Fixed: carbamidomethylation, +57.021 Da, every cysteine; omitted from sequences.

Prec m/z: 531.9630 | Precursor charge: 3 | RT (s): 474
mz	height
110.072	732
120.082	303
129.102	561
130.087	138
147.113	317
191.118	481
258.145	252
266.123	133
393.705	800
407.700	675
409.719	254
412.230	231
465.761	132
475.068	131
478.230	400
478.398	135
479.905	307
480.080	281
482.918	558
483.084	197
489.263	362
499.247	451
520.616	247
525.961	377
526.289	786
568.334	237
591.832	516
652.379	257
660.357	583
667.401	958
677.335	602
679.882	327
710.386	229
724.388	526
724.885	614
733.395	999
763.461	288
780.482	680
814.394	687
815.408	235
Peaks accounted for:
y1+	147.11
y3+	412.23
y4+	568.33
y5+	667.40
y6+	780.48
b6+	677.34
b7+	814.39
b7++	407.70
b10++	591.83
b11++	660.36
b12++	724.39
y1-H2O+	129.10
y1-NH3+	130.09
y2-NH3+	258.15
y6-NH3+	763.46
y11-NH3++	679.88
a2+	191.12
prec-H2O+++	525.96
prec-NH3+++	526.29
internal-HQ	266.12
imm H	110.07
imm F	120.08
b12++ isotope	724.89
Matches:
* AFQRSSHLVRHQK, probability 99%
Modified residues: none
Error: +1.5 ppm
Explained intensity: 65%
Bond coverage: 7 of 12
Protein: Zinc finger and SCAN domain-containing protein 26 (ZSCAN26, Q16670)
Protein positions: 290-302
Residues the ladder does not order: A1-S6

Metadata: The sample was obtained from Homo sapiens. Sample conditions: strain: U2OS; treatment: hydroxyurea; time: 24 h; extract: His10-SUMO-2 conjugate purification (denaturing). Enzyme used for proteolysis: trypsin. Fragmentation by HCD.